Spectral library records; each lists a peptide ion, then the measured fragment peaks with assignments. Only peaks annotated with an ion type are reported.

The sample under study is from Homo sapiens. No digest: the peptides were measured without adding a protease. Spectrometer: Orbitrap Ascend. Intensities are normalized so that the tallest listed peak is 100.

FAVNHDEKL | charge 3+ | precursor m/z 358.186
110.0715 : 5 [immonium H];
114.0911 : 5 [y1-H2O];
120.0808 : 100 [immonium F];
132.1020 : 3 [y1];
191.1181 : 8 [a2];
195.1233 : 7 [y3++];
260.1971 : 4 [y2];
367.1362 : 4 [int. NHD];
369.6743 : 3 [y6-NH3++];
371.2282 : 3 [y3-H2O];
378.1880 : 2 [y6++];
466.2041 : 2 [int. VNHD];
496.1789 : 4 [int. NHDE];
504.2648 : 2 [y4];
510.2270 : 2 [int. HDEK];
641.3247 : 6 [y5];
755.3672 : 3 [y6]
Match probability: 99%

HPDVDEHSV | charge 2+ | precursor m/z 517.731
110.0713 : 73 [immonium H];
185.0924 : 2 [int. PD-CO];
187.1077 : 2 [y2-H2O];
205.1182 : 9 [y2];
213.0875 : 5 [int. PD];
225.0980 : 2 [int. HS];
235.1190 : 27 [b2];
249.0979 : 3 [int. EH-H2O];
267.1089 : 8 [int. EH];
312.1557 : 1 [int. PDV];
324.1662 : 5 [y3-H2O];
332.1349 : 7 [b3-H2O];
336.1289 : 1 [int. EHS-H2O];
342.1776 : 8 [y3];
347.1456 : 3 [b6++];
350.1460 : 2 [b3];
354.1400 : 2 [int. EHS];
382.1360 : 2 [int. DEH];
427.1824 : 7 [int. PDVD];
453.2093 : 5 [y4-H2O];
471.2209 : 6 [y4];
481.2028 : 1 [int. VDEH];
546.2299 : 12 [b5-H2O];
556.2250 : 4 [int. PDVDE];
564.2411 : 9 [b5];
568.2364 : 4 [y5-H2O];
586.2449 : 4 [y5];
665.2909 : 7 [a6];
667.3010 : 3 [y6-H2O];
675.2742 : 20 [b6-H2O];
685.3140 : 10 [y6];
693.2847 : 44 [b6];
782.3290 : 4 [y7-H2O];
800.3439 : 17 [y7];
802.3503 : 14 [a7];
812.3329 : 19 [b7-H2O];
830.3466 : 41 [b7];
879.3859 : 33 [y8-H2O];
897.3944 : 83 [y8];
899.3642 : 22 [b8-H2O];
917.3745 : 37 [b8];
1034.4528 : 100 [precursor]
Match probability: 99%